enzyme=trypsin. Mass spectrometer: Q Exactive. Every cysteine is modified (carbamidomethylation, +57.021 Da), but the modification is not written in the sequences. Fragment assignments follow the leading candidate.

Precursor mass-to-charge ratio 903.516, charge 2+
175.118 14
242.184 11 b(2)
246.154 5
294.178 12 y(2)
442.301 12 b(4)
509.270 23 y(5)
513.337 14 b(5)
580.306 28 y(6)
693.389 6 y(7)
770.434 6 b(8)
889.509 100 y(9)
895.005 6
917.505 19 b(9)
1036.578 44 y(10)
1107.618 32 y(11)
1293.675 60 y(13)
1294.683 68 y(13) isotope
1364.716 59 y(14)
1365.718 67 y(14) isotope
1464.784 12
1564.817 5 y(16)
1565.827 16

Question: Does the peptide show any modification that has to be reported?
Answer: Negative.

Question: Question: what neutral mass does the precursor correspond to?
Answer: The neutral mass is 1805.017 Da, from (m/z − 1.00728) × 2.

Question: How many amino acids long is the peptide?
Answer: It has 18 residues.

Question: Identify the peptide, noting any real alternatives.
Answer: KLTVAGEAFPVLAGSAFK
Reliability: 0.99

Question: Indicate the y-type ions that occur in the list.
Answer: y2, y5, y6, y7, y9, y10, y11, y13, y14 and y16.

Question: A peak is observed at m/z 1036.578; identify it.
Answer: The signal at m/z 1036.578 is annotated y(10): the last 10 residues (FPVLAGSAFK), charge 1+.

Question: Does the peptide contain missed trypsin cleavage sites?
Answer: missed=1; after K1.

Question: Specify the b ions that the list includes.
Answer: b2, b4, b5, b8 and b9.